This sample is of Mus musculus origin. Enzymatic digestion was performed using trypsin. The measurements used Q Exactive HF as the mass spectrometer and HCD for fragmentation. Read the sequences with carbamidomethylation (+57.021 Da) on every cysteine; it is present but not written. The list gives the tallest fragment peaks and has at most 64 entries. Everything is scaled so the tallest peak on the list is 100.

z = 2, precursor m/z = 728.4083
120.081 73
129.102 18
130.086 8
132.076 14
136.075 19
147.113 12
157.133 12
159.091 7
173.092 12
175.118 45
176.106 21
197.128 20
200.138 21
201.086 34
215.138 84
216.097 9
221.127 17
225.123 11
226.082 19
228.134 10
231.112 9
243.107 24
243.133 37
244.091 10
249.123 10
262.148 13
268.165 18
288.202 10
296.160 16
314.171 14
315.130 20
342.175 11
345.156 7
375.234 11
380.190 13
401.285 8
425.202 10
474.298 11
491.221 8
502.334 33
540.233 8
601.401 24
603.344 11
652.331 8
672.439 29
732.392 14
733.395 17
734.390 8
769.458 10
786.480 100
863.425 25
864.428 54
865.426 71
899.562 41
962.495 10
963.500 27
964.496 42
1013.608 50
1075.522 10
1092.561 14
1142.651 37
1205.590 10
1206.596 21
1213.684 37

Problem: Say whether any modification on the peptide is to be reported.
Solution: No, nothing to report.

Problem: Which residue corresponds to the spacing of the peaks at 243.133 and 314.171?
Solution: The gap equals 71.038 and corresponds to alanine (A), which has a residue mass of 71.037.

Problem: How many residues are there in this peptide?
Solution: Residues: 13.

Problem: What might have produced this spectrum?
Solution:
#1 ELAENINAVTLLR - high

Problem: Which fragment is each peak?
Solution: y1+ (175.118) | y2+ (288.202) | y3+ (401.285) | y4+ (502.334) | y5+ (601.401) | y6+ (672.439) | y7+ (786.480) | y8+ (899.562) | y9+ (1013.608) | y10+ (1142.651) | y11+ (1213.684) | b2+ (243.133) | b3+ (314.171) | y7-NH3+ (769.458) | b2-H2O+ (225.123) | b3-H2O+ (296.160) | b4-H2O+ (425.202) | b5-NH3+ (540.233) | b6-H2O+ (652.331) | a2+ (215.138) | int(AE-CO) (173.092) | int(NI-CO) (200.138) | int(AE) (201.086) | int(EN-CO) (216.097) | int(EN-H2O) (226.082) | int(NI) (228.134) | int(EN) (244.091) | int(AEN) (315.130) | int(NIN) (342.175)
Probable second peptide in the scan: FTNQVMEEVLSR [z=2] - b2+ (249.123) | y2+ (262.148) | y3+ (375.234) | b4+ (491.221) | y5+ (603.344) | y7+ (863.425) | y8+ (962.495)